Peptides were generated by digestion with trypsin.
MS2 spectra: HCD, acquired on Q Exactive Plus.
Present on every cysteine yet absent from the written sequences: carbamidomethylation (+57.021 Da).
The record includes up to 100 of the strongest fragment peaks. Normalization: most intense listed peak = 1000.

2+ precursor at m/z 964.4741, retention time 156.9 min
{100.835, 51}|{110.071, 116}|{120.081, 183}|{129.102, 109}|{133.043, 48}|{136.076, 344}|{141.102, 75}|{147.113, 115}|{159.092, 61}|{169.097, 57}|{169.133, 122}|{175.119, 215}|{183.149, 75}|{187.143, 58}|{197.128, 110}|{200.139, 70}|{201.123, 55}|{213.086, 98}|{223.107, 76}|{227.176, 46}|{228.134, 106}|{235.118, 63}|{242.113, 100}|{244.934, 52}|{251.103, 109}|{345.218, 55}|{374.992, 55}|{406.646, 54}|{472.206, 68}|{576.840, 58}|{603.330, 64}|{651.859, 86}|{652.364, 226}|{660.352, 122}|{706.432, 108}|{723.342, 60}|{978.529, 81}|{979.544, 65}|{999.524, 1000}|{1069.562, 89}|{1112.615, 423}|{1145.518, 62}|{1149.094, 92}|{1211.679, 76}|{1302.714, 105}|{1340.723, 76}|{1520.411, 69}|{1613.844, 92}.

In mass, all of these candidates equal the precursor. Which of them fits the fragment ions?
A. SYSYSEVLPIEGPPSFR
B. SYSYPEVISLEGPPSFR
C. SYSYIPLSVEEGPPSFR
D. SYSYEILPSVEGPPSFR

A - SYSYSEVLPIEGPPSFR. A count of matched b and y ions gives 8 for A, 4 for B, 4 for C and 4 for D.

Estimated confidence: 99%
Peak annotations:
120.081: imm F
136.076: imm Y
175.119: y1+
223.107: a2+
251.103: b2+
603.330: y5+
660.352: y6+
999.524: y9+
1112.615: y10+
1211.679: y11+
1340.723: y12+